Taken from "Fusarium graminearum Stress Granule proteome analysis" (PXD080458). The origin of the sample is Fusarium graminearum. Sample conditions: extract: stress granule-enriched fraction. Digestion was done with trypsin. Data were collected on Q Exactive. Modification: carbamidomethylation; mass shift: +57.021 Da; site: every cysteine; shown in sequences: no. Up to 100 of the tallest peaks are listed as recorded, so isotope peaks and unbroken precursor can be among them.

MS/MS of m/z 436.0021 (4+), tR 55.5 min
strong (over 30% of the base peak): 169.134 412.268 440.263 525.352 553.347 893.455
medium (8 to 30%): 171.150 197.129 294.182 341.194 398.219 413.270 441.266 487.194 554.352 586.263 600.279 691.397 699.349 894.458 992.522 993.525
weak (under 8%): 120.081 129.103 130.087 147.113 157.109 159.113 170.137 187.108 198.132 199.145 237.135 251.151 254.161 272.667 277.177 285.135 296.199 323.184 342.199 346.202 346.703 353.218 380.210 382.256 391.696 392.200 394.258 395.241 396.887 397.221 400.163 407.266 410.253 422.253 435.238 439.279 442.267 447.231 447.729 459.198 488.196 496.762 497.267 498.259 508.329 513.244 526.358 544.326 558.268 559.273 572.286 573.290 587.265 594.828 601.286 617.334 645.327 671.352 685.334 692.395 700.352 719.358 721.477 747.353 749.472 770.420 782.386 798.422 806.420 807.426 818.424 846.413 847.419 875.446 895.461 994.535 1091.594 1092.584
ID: RPSVLPVVSDFHLFK
Probability: 99%
Calculated monoisotopic mass: 1739.9723 Da
Intensity explained: 83%
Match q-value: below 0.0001
Source protein: Uncharacterized protein (FUG_LOCUS104012, A0A2H3G4X7)
Protein positions: 183-197
Taxon: Gibberella zeae
Precursor neutral mass: 1739.979 Da
Order not fixed by the main ion series: R1-P2
Matched peaks:
* 147.113 = y(1)
* 294.182 = y(2)
* 407.266 = y(3)
* 544.326 = y(4)
* 272.667 = y(4)^2
* 691.397 = y(5)
* 346.202 = y(5)^2
* 806.420 = y(6)
* 893.455 = y(7)
* 447.231 = y(7)^2
* 992.522 = y(8)
* 496.762 = y(8)^2
* 1091.594 = y(9)
* 594.828 = y(10)^2
* 396.887 = y(10)^3
* 254.161 = b(2)
* 341.194 = b(3)
* 440.263 = b(4)
* 553.347 = b(5)
* 277.177 = b(5)^2
* 749.472 = b(7)
* 129.103 = y(1)-H2O
* 130.087 = y(1)-NH3
* 875.446 = y(7)-H2O
* 237.135 = b(2)-NH3
* 323.184 = b(3)-H2O
* 422.253 = b(4)-H2O
* 412.268 = a(4)
* 525.352 = a(5)
* 721.477 = a(7)
* 159.113 = internal-SV-CO
* 169.134 = internal-PV-CO
* 171.150 = internal-VV-CO
* 187.108 = internal-SV
* 197.129 = internal-PV
* 199.145 = internal-VV
* 251.151 = internal-HL
* 285.135 = internal-FH
* 296.199 = internal-PVV
* 398.219 = internal-FHL
* 400.163 = internal-DFH
* 487.194 = internal-SDFH
* 498.259 = internal-PVVSD
* 513.244 = internal-DFHL
* 645.327 = internal-PVVSDF
* 120.081 = Imm-F
* 170.137 = internal-PV-CO+i
* 198.132 = internal-PV+i
* 342.199 = b(3)+i
* 346.703 = y(5)^2+i
* 397.221 = y(10)^3+i
* 413.270 = a(4)+i
* 441.266 = b(4)+i
* 442.267 = b(4)+2i
* 447.729 = y(7)^2+i
* 488.196 = internal-SDFH+i
* 497.267 = y(8)^2+i
* 526.358 = a(5)+i
* 554.352 = b(5)+i
* 692.395 = y(5)+i
* 807.426 = y(6)+i
* 894.458 = y(7)+i
* 895.461 = y(7)+2i
* 993.525 = y(8)+i
* 994.535 = y(8)+2i